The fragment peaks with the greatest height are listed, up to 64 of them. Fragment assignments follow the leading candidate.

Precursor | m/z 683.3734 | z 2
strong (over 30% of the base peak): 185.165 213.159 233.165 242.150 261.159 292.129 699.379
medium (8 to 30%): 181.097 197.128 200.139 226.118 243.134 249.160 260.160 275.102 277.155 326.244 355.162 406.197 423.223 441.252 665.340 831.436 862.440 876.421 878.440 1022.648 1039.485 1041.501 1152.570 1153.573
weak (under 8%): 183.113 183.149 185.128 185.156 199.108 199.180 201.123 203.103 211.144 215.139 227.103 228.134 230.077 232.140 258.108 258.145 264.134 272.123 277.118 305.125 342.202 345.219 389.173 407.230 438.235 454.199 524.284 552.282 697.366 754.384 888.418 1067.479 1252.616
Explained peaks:
407.230,y3+
1153.573,y10+
213.159,b2+
277.118,y2-NH3+
438.235,y8-NH3++
185.165,a2+
Assignment: VINM(ox)GSKGRLM(ox)K
Confidence: 0.60
Next best: none in contention
Measured neutral mass: 1364.732 Da

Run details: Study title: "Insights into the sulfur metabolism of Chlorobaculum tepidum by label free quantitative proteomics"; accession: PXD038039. Taxon: Chlorobaculum tepidum TLS. Conditions of this sample: material: whole cell lysate; time: 40 hours post incubation. Digestion enzyme: trypsin. Fragmentation: HCD.